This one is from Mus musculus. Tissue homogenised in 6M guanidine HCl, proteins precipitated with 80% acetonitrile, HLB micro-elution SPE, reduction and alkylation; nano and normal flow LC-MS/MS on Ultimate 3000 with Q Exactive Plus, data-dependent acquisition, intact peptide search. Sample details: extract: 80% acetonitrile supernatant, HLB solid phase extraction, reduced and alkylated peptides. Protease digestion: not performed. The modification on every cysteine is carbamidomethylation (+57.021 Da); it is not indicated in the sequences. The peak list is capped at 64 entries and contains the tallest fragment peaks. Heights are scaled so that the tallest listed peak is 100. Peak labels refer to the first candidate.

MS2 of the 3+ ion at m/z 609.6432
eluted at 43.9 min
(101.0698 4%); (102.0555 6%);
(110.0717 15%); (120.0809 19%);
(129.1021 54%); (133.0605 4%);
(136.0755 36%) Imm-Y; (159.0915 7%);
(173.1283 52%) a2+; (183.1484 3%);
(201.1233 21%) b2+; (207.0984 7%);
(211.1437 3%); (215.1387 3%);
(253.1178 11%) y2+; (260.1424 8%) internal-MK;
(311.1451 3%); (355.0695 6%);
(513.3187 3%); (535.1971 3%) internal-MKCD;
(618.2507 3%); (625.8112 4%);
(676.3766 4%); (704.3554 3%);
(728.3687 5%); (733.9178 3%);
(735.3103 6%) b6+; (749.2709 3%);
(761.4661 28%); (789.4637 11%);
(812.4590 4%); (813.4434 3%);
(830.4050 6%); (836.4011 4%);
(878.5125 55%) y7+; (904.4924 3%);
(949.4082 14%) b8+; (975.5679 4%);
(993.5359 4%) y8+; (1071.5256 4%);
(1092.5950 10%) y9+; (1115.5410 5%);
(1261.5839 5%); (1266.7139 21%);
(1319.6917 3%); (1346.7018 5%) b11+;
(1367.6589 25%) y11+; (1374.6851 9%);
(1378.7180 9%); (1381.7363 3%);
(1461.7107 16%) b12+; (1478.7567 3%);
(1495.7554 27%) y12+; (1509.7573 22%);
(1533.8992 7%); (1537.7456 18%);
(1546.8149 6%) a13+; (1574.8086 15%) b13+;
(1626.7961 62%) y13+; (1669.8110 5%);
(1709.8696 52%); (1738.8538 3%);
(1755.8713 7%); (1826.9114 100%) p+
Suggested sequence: SIMKCDVDIRKDLYA (near certain, 99%)
Modifications: only the fixed ones
Formula: C78H131N21O25S2
Monoisotopic mass: 1825.9066 Da
Matched intensity: 54%
Order not shown by the fragments: S1-I2, C5-D6, I9-K11, Y14-A15